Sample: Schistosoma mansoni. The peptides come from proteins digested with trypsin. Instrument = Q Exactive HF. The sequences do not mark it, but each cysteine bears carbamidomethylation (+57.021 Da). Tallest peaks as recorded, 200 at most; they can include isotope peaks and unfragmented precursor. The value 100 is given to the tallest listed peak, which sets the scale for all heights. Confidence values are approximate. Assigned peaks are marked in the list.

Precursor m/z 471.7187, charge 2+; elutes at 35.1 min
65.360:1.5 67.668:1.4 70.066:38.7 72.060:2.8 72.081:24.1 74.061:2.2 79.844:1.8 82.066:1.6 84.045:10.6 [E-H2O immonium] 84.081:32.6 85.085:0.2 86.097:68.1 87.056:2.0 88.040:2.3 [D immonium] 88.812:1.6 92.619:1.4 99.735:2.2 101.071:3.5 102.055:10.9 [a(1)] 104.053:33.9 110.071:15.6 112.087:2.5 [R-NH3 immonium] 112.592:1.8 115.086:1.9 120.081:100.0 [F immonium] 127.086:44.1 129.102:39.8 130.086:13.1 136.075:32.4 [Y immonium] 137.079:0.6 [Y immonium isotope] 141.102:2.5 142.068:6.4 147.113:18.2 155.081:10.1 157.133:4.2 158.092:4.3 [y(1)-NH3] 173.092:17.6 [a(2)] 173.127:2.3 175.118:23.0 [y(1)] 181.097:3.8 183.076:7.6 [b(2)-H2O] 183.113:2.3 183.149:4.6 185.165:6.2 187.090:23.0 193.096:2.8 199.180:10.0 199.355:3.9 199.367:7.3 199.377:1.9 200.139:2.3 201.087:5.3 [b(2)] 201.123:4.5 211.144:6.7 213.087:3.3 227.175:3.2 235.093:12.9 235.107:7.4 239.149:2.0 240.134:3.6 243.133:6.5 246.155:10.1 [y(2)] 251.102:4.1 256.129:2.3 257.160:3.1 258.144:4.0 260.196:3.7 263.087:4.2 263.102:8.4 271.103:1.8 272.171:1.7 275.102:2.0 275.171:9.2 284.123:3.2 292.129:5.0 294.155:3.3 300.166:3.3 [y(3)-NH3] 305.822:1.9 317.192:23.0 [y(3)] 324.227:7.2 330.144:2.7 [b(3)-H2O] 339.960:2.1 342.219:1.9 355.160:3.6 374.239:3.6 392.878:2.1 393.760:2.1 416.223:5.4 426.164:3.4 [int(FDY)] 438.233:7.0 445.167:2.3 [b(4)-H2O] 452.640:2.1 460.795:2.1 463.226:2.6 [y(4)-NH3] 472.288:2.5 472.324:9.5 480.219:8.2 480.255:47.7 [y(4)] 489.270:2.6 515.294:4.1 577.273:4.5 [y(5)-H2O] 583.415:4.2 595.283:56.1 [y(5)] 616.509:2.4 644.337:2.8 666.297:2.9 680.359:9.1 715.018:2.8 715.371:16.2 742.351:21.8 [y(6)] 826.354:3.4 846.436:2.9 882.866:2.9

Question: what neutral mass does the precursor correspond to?
Neutral mass = 2 × (m/z − 1.00728) = 941.423 Da.

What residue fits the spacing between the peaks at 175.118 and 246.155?
A residue mass of 71.037, that of alanine (A), matches the observed gap of 71.037.

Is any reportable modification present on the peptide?
No reportable modification.

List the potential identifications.
EAFDYAAR (0.99)

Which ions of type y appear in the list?
y1, y2, y3, y4, y5 and y6.

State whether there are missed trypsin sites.
No missed sites.

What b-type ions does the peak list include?
b2.